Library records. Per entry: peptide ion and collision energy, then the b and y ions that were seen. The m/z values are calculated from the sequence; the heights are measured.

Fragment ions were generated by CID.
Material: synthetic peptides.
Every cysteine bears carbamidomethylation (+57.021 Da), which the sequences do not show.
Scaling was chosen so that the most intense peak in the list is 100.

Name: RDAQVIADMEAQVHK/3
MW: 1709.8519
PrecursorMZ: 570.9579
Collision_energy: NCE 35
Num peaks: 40
236.119 3 b_4++
256.153 3 y_4++
272.135 8 b_2+
284.172 15 y_2+
285.653 6 b_5++
291.672 6 y_5++
342.195 27 b_6++
343.172 10 b_3+
356.193 30 y_6++
377.714 6 b_7++
383.240 11 y_3+
421.713 27 y_7++
435.227 13 b_8++
471.231 49 b_4+
479.227 18 y_8++
500.748 14 b_9++
511.299 18 y_4+
514.745 54 y_9++
565.269 100 b_10++
582.336 38 y_5+
600.788 15 b_11++
620.821 10 y_11++
664.817 15 b_12++
683.383 54 b_6+
684.851 31 y_12++
711.378 73 y_6+
714.351 15 b_13++
720.369 4 y_13++
754.421 32 b_7+
777.883 11 y_14++
782.880 90 b_14++
842.419 38 y_7+
869.448 56 b_8+
957.446 42 y_8+
1000.488 11 b_9+
1028.483 44 y_9+
1129.531 7 b_10+
1141.567 4 y_10+
1200.568 1 b_11+
1427.695 1 b_13+

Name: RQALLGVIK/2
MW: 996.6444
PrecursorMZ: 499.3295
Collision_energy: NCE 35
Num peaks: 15
147.113 6 y_1+
260.197 21 y_2+
320.200 2 b_6++
356.204 7 b_3+
359.265 2 y_3+
369.735 6 b_7++
416.287 7 y_4+
469.288 5 b_4+
529.371 3 y_5+
582.372 10 b_5+
639.394 24 b_6+
713.492 2 y_7+
738.462 100 b_7+
841.551 5 y_8+
851.546 71 b_8+

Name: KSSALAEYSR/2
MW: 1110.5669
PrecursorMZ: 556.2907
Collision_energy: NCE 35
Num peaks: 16
175.119 3 y_1+
216.134 5 b_2+
262.151 2 y_2+
374.203 3 b_4+
425.214 23 y_3+
425.719 4 b_8++
469.235 6 b_9++
487.287 11 b_5+
625.294 49 y_5+
687.367 12 b_7+
738.378 26 y_6+
809.415 16 y_7+
850.430 3 b_8+
896.447 45 y_8+
937.463 6 b_9+
983.479 100 y_9+

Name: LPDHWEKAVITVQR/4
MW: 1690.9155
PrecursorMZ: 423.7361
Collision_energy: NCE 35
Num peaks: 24
252.150 4 y_4++
303.178 22 y_2+
308.692 1 y_5++
359.522 2 b_9+++
393.745 1 y_7++
397.217 14 b_10+++
402.246 16 y_3+
410.572 3 y_10+++
430.900 1 b_11+++
456.258 2 y_11+++
457.793 8 y_8++
463.230 1 b_4+
463.922 2 b_12+++
489.246 2 b_8++
494.600 8 y_12+++
503.294 16 y_4+
506.609 1 b_13+++
522.314 1 y_9++
526.951 100 y_13+++
538.780 9 b_9++
595.322 10 b_10++
615.354 1 y_10++
616.378 3 y_5+
645.846 16 b_11++

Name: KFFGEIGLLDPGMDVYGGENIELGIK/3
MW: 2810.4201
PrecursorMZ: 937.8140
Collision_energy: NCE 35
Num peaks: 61
276.171 2 b_2+
317.218 5 y_3+
361.697 1 b_6++
390.208 4 b_7++
393.740 2 y_7++
423.239 3 b_3+
430.302 9 y_4+
446.750 4 b_8++
458.261 2 y_8++
480.261 4 b_4+
486.772 4 y_9++
503.292 5 b_9++
515.282 4 y_10++
559.345 12 y_5+
596.814 13 y_11++
609.303 7 b_5+
637.843 5 b_12++
646.348 8 y_12++
672.429 7 y_6+
703.363 8 b_13++
722.387 15 b_6+
760.876 14 b_14++
769.382 10 y_14++
779.409 9 b_7+
786.472 21 y_7+
797.893 19 y_15++
810.411 52 b_15++
846.419 100 y_16++
892.493 58 b_8+
903.933 57 y_17++
915.515 30 y_8+
920.453 100 b_17++
948.964 3 b_18++
960.475 12 y_18++
972.536 52 y_9+
1005.577 33 b_9+
1013.485 23 b_19++
1017.017 10 y_19++
1029.557 80 y_10+
1045.527 17 y_20++
1070.506 10 b_20++
1102.069 8 y_21++
1120.604 63 b_10+
1127.048 25 b_21++
1166.591 11 y_22++
1191.570 21 b_22++
1192.621 74 y_11+
1195.101 15 y_23++
1217.656 9 b_11+
1248.112 17 b_23++
1268.636 13 y_24++
1274.678 10 b_12+
1276.623 20 b_24++
1291.689 17 y_12+
1333.165 62 b_25++
1342.170 10 y_25++
1405.718 5 b_13+
1406.716 13 y_13+
1520.745 4 b_14+
1594.778 1 y_15+
1619.814 5 b_15+

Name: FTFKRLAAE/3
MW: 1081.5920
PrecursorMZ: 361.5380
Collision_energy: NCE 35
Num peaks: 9
148.060 6 y_1+
219.098 1 y_2+
249.123 9 b_2+
340.698 1 b_5++
344.211 3 y_6++
417.745 25 y_7++
432.758 5 b_7++
468.269 100 y_8++
687.415 6 y_6+

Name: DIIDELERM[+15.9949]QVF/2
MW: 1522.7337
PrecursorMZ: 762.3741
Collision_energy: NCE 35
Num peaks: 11
566.271 4 b_9++
630.300 35 b_10++
648.319 2 y_10++
679.835 100 b_11++
696.350 3 y_5+
699.356 2 b_6+
825.392 1 y_6+
828.399 2 b_7+
984.500 5 b_8+
1131.535 3 b_9+
1259.594 6 b_10+

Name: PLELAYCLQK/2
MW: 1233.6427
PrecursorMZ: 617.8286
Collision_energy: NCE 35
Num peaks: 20
211.144 21 b_2+
275.171 4 y_2+
340.187 44 b_3+
356.178 3 y_5++
388.255 7 y_3+
391.697 1 y_6++
453.271 35 b_4+
512.760 2 y_8++
524.308 29 b_5+
548.286 34 y_4+
569.302 4 y_9++
687.371 17 b_6+
711.349 83 y_5+
782.387 90 y_6+
847.402 7 b_7+
895.471 66 y_7+
960.486 7 b_8+
1024.513 100 y_8+
1088.544 17 b_9+
1137.597 11 y_9+

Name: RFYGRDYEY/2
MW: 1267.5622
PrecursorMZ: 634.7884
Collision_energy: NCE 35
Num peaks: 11
304.177 3 b_2+
311.124 1 y_2+
340.685 13 b_5++
398.198 100 b_6++
467.240 4 b_3+
479.730 8 b_7++
524.262 6 b_4+
544.251 35 b_8++
802.337 4 y_6+
965.400 8 y_7+
1112.468 10 y_8+

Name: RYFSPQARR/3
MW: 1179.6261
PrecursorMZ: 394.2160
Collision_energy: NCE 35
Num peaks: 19
175.119 38 y_1+
201.632 5 y_3++
234.124 2 b_3++
277.640 2 b_4++
314.188 34 y_5++
320.172 10 b_2+
326.166 5 b_5++
331.220 5 y_2+
357.704 9 y_6++
402.257 12 y_3+
431.238 40 y_7++
467.240 29 b_3+
503.764 34 b_8++
512.770 100 y_8++
530.316 5 y_4+
554.272 72 b_4+
627.369 3 y_5+
779.383 5 b_6+
850.421 5 b_7+

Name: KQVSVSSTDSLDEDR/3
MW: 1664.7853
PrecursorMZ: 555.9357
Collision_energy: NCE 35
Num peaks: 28
175.119 2 y_1+
290.146 4 y_2+
324.153 4 y_5++
356.229 7 b_3+
367.669 7 y_6++
409.224 4 b_8++
419.188 13 y_3+
425.183 9 y_7++
443.261 2 b_4+
466.738 33 b_9++
475.707 7 y_8++
510.254 30 b_10++
519.223 7 y_9++
534.215 100 y_4+
542.330 15 b_5+
566.796 13 b_11++
624.309 17 b_12++
629.362 7 b_6+
647.299 17 y_5+
655.789 2 y_12++
688.831 9 b_13++
716.394 7 b_7+
734.332 20 y_6+
746.344 4 b_14++
817.441 7 b_8+
849.358 13 y_7+
932.468 7 b_9+
1019.500 4 b_10+

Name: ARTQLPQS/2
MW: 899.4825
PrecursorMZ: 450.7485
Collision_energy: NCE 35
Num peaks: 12
228.146 2 b_2+
234.108 2 y_2+
285.672 2 b_5++
331.161 73 y_3+
334.198 4 b_6++
398.227 84 b_7++
444.245 4 y_4+
457.252 5 b_4+
570.336 100 b_5+
667.389 2 b_6+
673.352 2 y_6+
795.447 5 b_7+

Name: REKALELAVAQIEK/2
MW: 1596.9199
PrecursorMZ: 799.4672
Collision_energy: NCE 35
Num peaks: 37
276.155 9 y_2+
286.151 7 b_2+
389.239 23 y_3+
414.246 10 b_3+
420.751 3 b_7++
436.266 1 y_8++
456.269 9 b_8++
485.283 14 b_4+
500.787 2 y_9++
505.803 12 b_9++
517.298 14 y_4+
541.322 14 b_10++
557.329 2 y_10++
588.335 58 y_5+
592.848 1 y_11++
598.367 23 b_5+
605.351 46 b_11++
656.895 2 y_12++
661.893 24 b_12++
687.404 23 y_6+
721.417 3 y_13++
726.414 49 b_13++
727.410 64 b_6+
758.441 30 y_7+
840.494 41 b_7+
871.525 28 y_8+
911.531 50 b_8+
1000.567 10 y_9+
1010.599 100 b_9+
1081.636 71 b_10+
1113.651 7 y_10+
1184.688 9 y_11+
1209.695 74 b_11+
1312.783 6 y_12+
1322.779 50 b_12+
1441.826 6 y_13+
1451.822 26 b_13+